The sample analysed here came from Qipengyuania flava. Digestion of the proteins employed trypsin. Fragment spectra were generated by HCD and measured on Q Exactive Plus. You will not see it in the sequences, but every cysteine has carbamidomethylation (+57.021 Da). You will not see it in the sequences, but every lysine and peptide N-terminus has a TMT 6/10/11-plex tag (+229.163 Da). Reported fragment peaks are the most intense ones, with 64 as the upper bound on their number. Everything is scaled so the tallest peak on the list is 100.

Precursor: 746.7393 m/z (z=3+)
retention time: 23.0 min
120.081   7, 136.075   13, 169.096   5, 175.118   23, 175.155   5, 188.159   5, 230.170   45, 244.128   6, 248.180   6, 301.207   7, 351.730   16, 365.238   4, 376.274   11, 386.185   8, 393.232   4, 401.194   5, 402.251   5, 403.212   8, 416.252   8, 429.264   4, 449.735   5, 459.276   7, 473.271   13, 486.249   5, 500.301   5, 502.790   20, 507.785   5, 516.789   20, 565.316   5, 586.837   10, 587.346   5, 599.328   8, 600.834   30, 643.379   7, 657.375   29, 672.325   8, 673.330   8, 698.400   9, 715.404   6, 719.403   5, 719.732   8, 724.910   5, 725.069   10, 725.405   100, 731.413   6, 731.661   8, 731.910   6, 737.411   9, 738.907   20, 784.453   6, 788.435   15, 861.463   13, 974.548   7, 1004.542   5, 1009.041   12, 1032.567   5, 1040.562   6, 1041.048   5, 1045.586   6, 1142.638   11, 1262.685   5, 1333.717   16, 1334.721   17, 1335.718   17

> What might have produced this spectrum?
1. KDENSPALYVLM(ox)PMR (prob. 0.98)

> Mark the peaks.
y1 at 175.118; y3 at 403.212; b2^2 at 351.730; b3^2 at 416.252; b4^2 at 473.271; b5 at 1032.567; b5^2 at 516.789; b6^2 at 565.316; b7^2 at 600.834; b8^2 at 657.375; b9^2 at 738.907; b10^2 at 788.435; y3-17 at 386.185; y4-64 at 486.249; y5-64 at 599.328; y6-64 at 698.400; y7-64 at 861.463; y8-64 at 974.548; y9-64 at 1045.586; y10-64 at 1142.638; b5-18^2 at 507.785; prec-64^3 at 725.405; imm Y at 136.075; intact tag at 230.170

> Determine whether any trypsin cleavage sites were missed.
n = 1; after K1.